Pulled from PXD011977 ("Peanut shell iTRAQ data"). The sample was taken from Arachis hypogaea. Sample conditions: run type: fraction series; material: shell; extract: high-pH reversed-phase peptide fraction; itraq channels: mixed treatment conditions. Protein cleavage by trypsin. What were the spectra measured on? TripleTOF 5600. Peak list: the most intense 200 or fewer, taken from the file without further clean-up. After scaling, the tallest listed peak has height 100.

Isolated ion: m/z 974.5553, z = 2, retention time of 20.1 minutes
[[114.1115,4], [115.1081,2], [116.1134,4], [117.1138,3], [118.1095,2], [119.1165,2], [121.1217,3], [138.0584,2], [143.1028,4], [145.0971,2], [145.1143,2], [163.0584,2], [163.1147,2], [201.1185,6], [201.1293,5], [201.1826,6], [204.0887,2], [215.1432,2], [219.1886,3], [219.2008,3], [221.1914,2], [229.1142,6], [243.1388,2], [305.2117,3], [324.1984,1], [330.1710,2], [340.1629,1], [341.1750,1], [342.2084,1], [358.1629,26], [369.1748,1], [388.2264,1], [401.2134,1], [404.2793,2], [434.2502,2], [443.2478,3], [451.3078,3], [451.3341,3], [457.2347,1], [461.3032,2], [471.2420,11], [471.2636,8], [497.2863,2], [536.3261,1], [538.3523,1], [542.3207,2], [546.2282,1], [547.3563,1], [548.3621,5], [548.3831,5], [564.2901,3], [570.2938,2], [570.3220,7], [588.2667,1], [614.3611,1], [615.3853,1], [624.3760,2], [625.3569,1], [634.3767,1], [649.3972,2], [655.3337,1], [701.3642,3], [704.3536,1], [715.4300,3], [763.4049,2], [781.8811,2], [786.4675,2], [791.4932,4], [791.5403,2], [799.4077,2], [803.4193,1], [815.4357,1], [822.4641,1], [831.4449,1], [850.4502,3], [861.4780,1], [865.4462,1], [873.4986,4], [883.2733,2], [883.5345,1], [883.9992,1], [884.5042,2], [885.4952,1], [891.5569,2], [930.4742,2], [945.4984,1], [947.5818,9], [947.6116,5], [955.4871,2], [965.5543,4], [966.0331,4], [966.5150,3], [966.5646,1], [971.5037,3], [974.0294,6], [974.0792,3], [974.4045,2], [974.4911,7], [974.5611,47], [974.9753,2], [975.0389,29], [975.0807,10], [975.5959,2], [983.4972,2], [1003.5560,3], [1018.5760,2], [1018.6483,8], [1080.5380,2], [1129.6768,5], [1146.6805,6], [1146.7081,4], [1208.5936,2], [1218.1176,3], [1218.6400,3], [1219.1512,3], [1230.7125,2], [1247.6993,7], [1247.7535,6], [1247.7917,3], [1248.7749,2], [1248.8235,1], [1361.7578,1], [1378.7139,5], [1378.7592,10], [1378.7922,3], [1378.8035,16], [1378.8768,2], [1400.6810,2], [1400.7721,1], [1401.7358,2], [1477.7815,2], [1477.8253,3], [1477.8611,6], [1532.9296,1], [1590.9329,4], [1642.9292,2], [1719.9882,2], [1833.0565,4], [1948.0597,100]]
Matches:
1) DIELVMTQAGVSRPK[iTRAQ8plex], 0.99
Elemental formula: C77[13C]7H146N23[15N]O26S
Theoretical neutral mass: 1947.0766 Da
Mass error: +10.0 ppm
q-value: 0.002
Observed mass: 1947.096 Da
Residues whose order the peaks leave open: G10-V11, S12-R13, P14-K15
Matched peaks:
114.1115: reporter
115.1081: reporter
116.1134: reporter
117.1138: reporter
118.1095: reporter
119.1165: reporter
121.1217: reporter
229.1142: b2
305.2117: tag ion
330.1710: a3
358.1629: b3
471.2420: b4
542.3207: a5
548.3621: y2
570.3220: b5
624.3760: y9(2+)
701.3642: b6
791.4932: y4
930.4742: b8
947.5818: y6
965.5543: prec-H2O(2+)
966.0331: prec-NH3(2+)
983.4972: b9-H2O
1018.6483: y7
1129.6768: y8-NH3
1146.6805: y8
1230.7125: y9-NH3
1247.7535: y9
1361.7578: y10-NH3
1378.7922: y10
1477.8611: y11
1590.9329: y12
1719.9882: y13
1833.0565: y14